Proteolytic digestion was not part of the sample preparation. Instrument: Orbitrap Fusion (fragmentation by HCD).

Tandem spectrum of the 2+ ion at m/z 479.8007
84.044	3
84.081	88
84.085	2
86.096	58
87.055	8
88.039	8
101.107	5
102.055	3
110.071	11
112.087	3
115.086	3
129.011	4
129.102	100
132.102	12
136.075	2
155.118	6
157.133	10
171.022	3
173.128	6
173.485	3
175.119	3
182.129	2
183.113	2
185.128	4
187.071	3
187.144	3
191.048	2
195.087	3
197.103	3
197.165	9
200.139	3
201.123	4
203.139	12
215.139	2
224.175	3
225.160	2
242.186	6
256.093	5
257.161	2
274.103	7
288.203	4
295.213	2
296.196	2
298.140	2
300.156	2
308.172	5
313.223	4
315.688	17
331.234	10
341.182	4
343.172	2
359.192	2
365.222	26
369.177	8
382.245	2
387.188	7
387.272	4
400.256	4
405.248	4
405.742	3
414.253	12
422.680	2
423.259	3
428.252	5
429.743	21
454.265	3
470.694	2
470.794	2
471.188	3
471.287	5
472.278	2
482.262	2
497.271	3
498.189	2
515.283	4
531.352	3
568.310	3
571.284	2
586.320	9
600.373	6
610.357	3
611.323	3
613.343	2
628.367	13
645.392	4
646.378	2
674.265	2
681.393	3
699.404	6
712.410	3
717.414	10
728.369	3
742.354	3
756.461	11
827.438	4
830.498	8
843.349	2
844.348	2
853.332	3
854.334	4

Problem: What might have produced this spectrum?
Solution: KLADSIKAI, very strong, 99%

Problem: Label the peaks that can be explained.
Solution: 132.102 -> y1, 203.139 -> y2, 331.234 -> y3, 531.352 -> y5, 646.378 -> y6, 717.414 -> y7, 830.498 -> y8, 242.186 -> b2, 313.223 -> b3, 428.252 -> b4, 515.283 -> b5, 628.367 -> b6, 756.461 -> b7, 414.253 -> b8++, 185.128 -> y2-H2O, 699.404 -> y7-H2O, 224.175 -> b2-H2O, 225.160 -> b2-NH3, 295.213 -> b3-H2O, 296.196 -> b3-NH3, 497.271 -> b5-H2O, 610.357 -> b6-H2O, 405.248 -> b8-H2O++, 405.742 -> b8-NH3++, 101.107 -> a1, 400.256 -> a4, 600.373 -> a6, 470.794 -> parent-H2O++, 471.287 -> parent-NH3++, 256.093 -> ADS-H2O internal, 274.103 -> ADS internal, 300.156 -> LAD internal, 387.188 -> LADS internal, 84.081 -> imm(K-NH3), 86.096 -> imm(L/I), 88.039 -> imm(D)